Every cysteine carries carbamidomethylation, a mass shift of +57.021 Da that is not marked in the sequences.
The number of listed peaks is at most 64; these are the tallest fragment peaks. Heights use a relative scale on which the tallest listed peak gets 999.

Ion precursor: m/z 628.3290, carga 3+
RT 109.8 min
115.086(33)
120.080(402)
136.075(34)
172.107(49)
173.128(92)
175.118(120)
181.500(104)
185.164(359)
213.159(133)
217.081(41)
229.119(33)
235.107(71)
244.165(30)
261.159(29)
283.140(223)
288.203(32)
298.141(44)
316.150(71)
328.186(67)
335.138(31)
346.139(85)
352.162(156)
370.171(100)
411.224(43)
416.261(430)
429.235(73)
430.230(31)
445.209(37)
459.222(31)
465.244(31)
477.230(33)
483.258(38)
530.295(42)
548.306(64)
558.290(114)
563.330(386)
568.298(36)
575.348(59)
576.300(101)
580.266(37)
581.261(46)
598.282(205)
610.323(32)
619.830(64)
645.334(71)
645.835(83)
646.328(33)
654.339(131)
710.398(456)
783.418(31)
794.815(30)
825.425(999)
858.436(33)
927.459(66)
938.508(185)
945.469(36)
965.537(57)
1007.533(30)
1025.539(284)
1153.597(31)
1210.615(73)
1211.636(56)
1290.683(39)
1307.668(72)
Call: LVDTFPGQSIDFFGALR
Assignment confidence: 0.50
Other candidates: IVDTFPGQSIDFFGALR (0.50)
The I/L forms fit the peaks equally well.
Fragment matches, assuming the first: y1 at 175.118 | y2 at 288.203 | y4 at 416.261 | y5 at 563.330 | y6 at 710.398 | y7 at 825.425 | y8 at 938.508 | y9 at 1025.539 | y10 at 1153.597 | y11 at 1210.615 | y12 at 1307.668 | y12²⁺ at 654.339 | b2 at 213.159 | b3 at 328.186 | b4 at 429.235 | b5 at 576.300 | b8 at 858.436 | b9 at 945.469 | y9-H2O at 1007.533 | y10-H2O²⁺ at 568.298 | y12-H2O²⁺ at 645.334 | y12-NH3²⁺ at 645.835 | b4-H2O at 411.224 | b5-H2O at 558.290 | b9-H2O at 927.459 | a2 at 185.164 | a5 at 548.306 | internal DT at 217.081 | internal ID at 229.119 | internal PGQ at 283.140 | internal VDT-H2O at 298.141 | internal VDT at 316.150 | internal PGQS at 370.171 | internal PGQSI at 483.258 | internal PGQSID at 598.282 | immonium F at 120.080

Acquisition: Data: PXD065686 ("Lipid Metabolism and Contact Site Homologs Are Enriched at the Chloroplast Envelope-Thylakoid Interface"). The sample under study is from Lathyrus oleraceus. Experimental condition: material: chloroplast membrane fraction; extract: sucrose gradient membrane fraction, in-gel tryptic digest. Enzymatic digestion was performed using trypsin. The experiment used Orbitrap Eclipse as its mass spectrometer.